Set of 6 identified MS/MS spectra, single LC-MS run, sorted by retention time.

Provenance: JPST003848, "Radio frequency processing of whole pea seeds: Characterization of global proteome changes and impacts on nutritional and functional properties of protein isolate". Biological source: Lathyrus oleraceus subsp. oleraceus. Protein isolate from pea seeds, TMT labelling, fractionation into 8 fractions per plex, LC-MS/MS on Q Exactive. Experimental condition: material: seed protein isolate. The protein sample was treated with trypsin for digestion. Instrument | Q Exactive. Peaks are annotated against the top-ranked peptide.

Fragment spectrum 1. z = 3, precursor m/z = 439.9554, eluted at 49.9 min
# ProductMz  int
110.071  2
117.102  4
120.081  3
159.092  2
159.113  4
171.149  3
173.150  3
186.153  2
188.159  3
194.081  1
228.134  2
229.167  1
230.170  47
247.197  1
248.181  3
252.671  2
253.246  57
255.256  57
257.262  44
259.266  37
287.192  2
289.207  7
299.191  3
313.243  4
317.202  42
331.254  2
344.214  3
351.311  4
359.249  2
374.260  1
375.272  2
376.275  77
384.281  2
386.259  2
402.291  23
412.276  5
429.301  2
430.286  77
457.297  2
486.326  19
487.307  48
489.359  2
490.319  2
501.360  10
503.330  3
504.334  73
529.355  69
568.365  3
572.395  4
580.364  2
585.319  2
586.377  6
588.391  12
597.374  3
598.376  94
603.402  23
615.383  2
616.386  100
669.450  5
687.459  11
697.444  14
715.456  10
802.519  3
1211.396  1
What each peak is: 228.13 (int(VQ)) | 230.17 (cleaved tag) | 252.67 (y(2)²⁺) | 289.21 (a(1)) | 317.20 (b(1)) | 359.25 (y(1)-NH3) | 376.28 (y(1)) | 402.29 (a(2)) | 412.28 (b(2)-H2O) | 430.29 (b(2)) | 486.33 (y(2)-H2O) | 487.31 (y(2)-NH3) | 501.36 (a(3)) | 504.33 (y(2)) | 529.36 (b(3)) | 586.38 (y(3)-NH3) | 588.39 (a(4)) | 598.38 (b(4)-H2O) | 603.40 (y(3)) | 616.39 (b(4)) | 687.46 (a(5)) | 697.44 (b(5)-H2O) | 715.46 (b(5))
Interpretation: (+229.16)-SIVSVVQK(+229.16)
Match confidence: almost certain, 99%
Molecular formula: C54[13C]8H110N12[15N]2O16

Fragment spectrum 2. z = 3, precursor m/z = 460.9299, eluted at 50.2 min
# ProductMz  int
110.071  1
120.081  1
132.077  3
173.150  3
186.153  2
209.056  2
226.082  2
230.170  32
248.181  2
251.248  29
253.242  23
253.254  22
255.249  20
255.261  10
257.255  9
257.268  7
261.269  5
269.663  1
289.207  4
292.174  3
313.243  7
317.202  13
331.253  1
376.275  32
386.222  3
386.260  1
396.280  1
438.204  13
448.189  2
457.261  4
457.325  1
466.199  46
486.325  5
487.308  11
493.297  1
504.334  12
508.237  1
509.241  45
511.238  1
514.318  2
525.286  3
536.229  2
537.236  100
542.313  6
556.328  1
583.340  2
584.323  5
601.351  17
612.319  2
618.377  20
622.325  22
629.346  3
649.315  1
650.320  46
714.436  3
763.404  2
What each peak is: 230.17 (cleaved tag) | 289.21 (a(1)) | 317.20 (b(1)) | 376.28 (y(1)) | 438.20 (a(2)) | 448.19 (b(2)-H2O) | 466.20 (b(2)) | 486.33 (y(2)-H2O) | 487.31 (y(2)-NH3) | 504.33 (y(2)) | 509.24 (a(3)) | 537.24 (b(3)) | 601.35 (y(3)-NH3) | 618.38 (y(3)) | 622.33 (a(4)) | 650.32 (b(4)) | 714.44 (y(4)-NH3) | 763.40 (b(5))
Interpretation: [+229.1629]-SC[+45.9877]ALINQK[+229.1629]
Match confidence: highly likely, 90%

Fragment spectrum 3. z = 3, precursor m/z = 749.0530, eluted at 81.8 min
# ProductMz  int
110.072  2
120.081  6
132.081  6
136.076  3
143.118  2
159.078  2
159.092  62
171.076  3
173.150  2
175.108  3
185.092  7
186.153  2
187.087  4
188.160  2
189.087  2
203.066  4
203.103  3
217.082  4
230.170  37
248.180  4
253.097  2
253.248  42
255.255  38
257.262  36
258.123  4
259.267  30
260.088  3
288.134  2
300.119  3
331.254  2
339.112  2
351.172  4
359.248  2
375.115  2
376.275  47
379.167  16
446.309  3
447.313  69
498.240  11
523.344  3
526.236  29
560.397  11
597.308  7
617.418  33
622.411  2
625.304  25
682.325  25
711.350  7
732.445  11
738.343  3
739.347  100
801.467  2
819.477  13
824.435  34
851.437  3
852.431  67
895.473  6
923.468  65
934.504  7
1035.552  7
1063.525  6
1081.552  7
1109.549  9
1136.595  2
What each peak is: 120.08 (immonium F) | 159.09 (immonium W) | 175.11 (int(TT-CO)) | 185.09 (int(TT-H2O)) | 189.09 (int(TD-CO)) | 203.07 (int(DS)) | 203.10 (int(TT)) | 217.08 (int(TD)) | 230.17 (cleaved tag) | 258.12 (int(AW)) | 260.09 (int(SDG)) | 288.13 (int(WT)) | 351.17 (a(1)) | 359.25 (y(1)-NH3) | 375.12 (int(DSDG)) | 376.28 (y(1)) | 379.17 (b(1)) | 447.31 (y(2)) | 498.24 (a(2)) | 526.24 (b(2)) | 560.40 (y(3)) | 597.31 (a(3)) | 617.42 (y(4)) | 625.30 (b(3)) | 682.33 (b(4)) | 711.35 (a(5)) | 732.45 (y(5)) | 739.35 (b(5)) | 801.47 (y(6)-H2O) | 819.48 (y(6)) | 824.44 (a(6)) | 852.43 (b(6)) | 895.47 (a(7)) | 923.47 (b(7)) | 934.50 (y(7)) | 1035.55 (y(8)) | 1081.55 (a(8)) | 1109.55 (b(8)) | 1136.60 (y(9))
Interpretation: [+229.1629]-C[+45.9877]FVGGLAWTTDSDGLAK[+229.1629]
Match confidence: highly likely, 90%

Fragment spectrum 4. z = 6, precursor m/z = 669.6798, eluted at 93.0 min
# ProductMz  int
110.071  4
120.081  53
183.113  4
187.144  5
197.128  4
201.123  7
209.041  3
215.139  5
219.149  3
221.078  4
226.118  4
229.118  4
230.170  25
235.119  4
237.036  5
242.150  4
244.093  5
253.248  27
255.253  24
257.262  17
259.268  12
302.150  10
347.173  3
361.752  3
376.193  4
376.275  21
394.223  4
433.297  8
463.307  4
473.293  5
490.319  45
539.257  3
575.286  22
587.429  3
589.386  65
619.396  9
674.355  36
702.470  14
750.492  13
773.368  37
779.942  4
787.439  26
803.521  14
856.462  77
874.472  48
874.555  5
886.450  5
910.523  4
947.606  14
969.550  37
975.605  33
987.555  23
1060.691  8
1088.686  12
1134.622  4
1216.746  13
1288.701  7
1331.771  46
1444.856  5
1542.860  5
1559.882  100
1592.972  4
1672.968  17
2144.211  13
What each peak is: 110.07 (immonium H) | 120.08 (immonium F) | 230.17 (cleaved tag) | 242.15 (int(GAL)) | 376.19 (y(3)) | 539.26 (y(4)) | 587.43 (b(1)) | 750.49 (b(2)) | 773.37 (y(6)) | 886.45 (y(7)) | 910.52 (b(11)²⁺) | 947.61 (a(4)) | 975.61 (b(4)) | 1060.69 (a(5)) | 1088.69 (b(5)) | 1216.75 (b(6)) | 1331.77 (b(7)) | 1444.86 (b(8)) | 1542.86 (b(9)-NH3) | 1559.88 (b(9)) | 1672.97 (b(10))
Interpretation: [+229.1629]-K[+229.1629]YPQLQDLDLFVSC[+45.9877]VEINEGALM[+15.9949]LPHYNSR
Match confidence: highly likely, 90%

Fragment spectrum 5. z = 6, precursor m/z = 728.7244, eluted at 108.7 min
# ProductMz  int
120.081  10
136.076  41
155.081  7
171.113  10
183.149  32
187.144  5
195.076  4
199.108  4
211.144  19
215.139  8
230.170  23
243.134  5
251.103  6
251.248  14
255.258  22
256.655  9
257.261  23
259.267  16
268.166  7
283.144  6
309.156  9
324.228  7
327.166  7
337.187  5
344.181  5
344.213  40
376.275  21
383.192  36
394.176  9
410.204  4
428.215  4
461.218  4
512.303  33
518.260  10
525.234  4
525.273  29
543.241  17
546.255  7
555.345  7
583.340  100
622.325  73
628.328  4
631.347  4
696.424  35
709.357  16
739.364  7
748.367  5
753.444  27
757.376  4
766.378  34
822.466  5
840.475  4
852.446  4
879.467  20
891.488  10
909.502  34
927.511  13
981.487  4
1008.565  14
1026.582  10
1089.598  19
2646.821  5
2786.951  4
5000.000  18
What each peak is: 120.08 (immonium F) | 136.08 (immonium Y) | 155.08 (int(PG)) | 171.11 (int(LG)) | 183.15 (int(IP-CO)) | 187.14 (int(LT-CO)) | 199.11 (int(PT)) | 211.14 (int(IP)) | 215.14 (int(LT)) | 230.17 (cleaved tag) | 243.13 (int(IE)) | 268.17 (int(PGL)) | 309.16 (int(PTQ-H2O)) | 324.23 (int(IPI)) | 327.17 (int(PTQ)) | 344.18 (int(TIE)) | 344.21 (b(1)) | 376.28 (y(1)) | 383.19 (int(PGLD)) | 410.20 (int(VYF)) | 428.22 (int(PTQT)) | 512.30 (b(3)) | 525.27 (y(2)) | 543.24 (int(PTQTD)) | 546.26 (int(PGLDY)) | 555.35 (a(4)) | 583.34 (b(4)) | 622.33 (y(3)) | 696.42 (b(5)) | 709.36 (y(4)) | 748.37 (y(5)-H2O) | 753.44 (b(6)) | 766.38 (y(5)) | 822.47 (b(7)-H2O) | 840.48 (b(7)) | 879.47 (y(6)) | 909.50 (b(8)-H2O) | 927.51 (b(8)) | 1008.57 (b(9)-H2O) | 1026.58 (b(9)) | 1089.60 (y(8))
Interpretation: [+229.1629]-NPAALGSSVYFTAPGLDYIPTQTDLTIEIPILGSPC[+45.9877]K[+229.1629]
Match confidence: highly likely, 90%

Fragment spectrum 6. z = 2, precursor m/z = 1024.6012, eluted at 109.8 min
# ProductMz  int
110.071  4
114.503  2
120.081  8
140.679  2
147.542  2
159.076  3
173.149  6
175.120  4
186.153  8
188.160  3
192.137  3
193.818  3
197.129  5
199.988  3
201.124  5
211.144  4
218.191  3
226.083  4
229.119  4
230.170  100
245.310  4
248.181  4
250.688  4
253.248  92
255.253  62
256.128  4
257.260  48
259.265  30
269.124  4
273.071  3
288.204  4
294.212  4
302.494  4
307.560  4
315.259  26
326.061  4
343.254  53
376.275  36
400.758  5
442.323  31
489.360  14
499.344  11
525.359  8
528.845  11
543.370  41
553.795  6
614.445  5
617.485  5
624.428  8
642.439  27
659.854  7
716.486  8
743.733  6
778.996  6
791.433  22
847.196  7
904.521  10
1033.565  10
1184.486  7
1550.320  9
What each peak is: 230.17 (cleaved tag) | 315.26 (a(1)) | 343.25 (b(1)) | 376.28 (y(1)) | 442.32 (b(2)) | 489.36 (y(2)) | 525.36 (b(3)-H2O) | 543.37 (b(3)) | 614.45 (a(4)) | 624.43 (b(4)-H2O) | 642.44 (b(4)) | 716.49 (y(4)) | 791.43 (b(5)) | 904.52 (b(6)) | 1033.57 (b(7))
Interpretation: [+229.1629]-IVTVC[+45.9877]LEGLENILK[+229.1629]
Match confidence: highly likely, 90%